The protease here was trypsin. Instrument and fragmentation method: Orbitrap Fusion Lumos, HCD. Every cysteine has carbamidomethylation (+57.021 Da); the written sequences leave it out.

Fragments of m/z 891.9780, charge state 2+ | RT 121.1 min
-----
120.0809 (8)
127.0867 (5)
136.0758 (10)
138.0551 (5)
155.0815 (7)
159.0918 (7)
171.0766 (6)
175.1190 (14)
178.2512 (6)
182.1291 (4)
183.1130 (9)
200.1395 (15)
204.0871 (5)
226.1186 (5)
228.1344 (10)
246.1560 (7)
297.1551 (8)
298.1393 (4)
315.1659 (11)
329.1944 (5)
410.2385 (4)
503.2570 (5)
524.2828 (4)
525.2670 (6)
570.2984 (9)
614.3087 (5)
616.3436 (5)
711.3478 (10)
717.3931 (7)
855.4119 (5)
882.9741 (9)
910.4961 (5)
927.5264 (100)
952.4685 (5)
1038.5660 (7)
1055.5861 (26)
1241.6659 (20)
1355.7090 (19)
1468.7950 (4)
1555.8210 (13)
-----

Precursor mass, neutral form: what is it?
1781.941 Da, from (m/z − 1.00728) × 2.

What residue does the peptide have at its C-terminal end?
R, that is, arginine.

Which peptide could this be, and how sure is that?
QVSLNWQPLTLQEAR - high, 99%

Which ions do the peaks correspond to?
  159.0918 immonium W
  175.1190 y1
  200.1395 a2
  226.1186 internal QP
  228.1344 b2
  246.1560 y2
  297.1551 b3-H2O
  298.1393 b3-NH3
  315.1659 b3
  410.2385 b4-H2O
  503.2570 y4
  524.2828 b5-H2O
  525.2670 b5-NH3
  616.3436 y5
  711.3478 b6-NH3
  717.3931 y6
  882.9741 parent-H2O++
  910.4961 y8-NH3
  927.5264 y8
  1038.5660 y9-NH3
  1055.5861 y9
  1241.6659 y10
  1355.7090 y11
  1468.7950 y12
  1555.8210 y13

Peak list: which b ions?
b2 and b3.